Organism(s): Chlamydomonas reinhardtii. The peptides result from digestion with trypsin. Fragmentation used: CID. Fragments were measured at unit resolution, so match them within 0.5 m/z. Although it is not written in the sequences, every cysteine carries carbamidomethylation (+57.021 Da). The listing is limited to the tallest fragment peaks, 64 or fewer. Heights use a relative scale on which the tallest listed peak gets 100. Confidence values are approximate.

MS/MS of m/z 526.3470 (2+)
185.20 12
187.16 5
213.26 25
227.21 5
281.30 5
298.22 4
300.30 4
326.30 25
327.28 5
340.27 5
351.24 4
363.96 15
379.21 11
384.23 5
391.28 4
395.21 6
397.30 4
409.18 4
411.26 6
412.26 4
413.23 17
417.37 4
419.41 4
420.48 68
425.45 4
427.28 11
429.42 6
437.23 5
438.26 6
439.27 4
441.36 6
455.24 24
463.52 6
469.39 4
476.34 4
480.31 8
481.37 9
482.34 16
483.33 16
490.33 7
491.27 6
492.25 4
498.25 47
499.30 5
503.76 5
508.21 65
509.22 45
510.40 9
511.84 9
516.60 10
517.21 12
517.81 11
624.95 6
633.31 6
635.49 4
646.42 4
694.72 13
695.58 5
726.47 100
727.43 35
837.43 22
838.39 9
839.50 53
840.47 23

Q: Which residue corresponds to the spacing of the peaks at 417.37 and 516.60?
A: The spacing comes out at 99.23. That corresponds to valine (V), residue mass 99.07.

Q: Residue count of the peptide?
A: Peptide length = 9 residues.

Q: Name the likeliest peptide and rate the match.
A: LVLPLVLER
Probability correct: 98%
Lower-ranked matches: nothing close

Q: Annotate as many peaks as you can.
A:
- 417.37: y3
- 516.60: y4
- 726.47: y6
- 363.96: y6(2+)
- 839.50: y7
- 420.48: y7(2+)
- 213.26: b2
- 326.30: b3
- 635.49: b6
- 185.20: a2
- 298.22: a3
- 517.21: parent-H2O(2+)
- 727.43: y6 iso1
- 840.47: y7 iso1

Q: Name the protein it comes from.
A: Proteasome activator Blm10 mid region domain-containing protein (CHLRE_14g628702v5, A0A2K3CYI3), residues 547 to 555.

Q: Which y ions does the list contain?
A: y3, y4, y6 and y7.

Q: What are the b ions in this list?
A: b2, b3 and b6.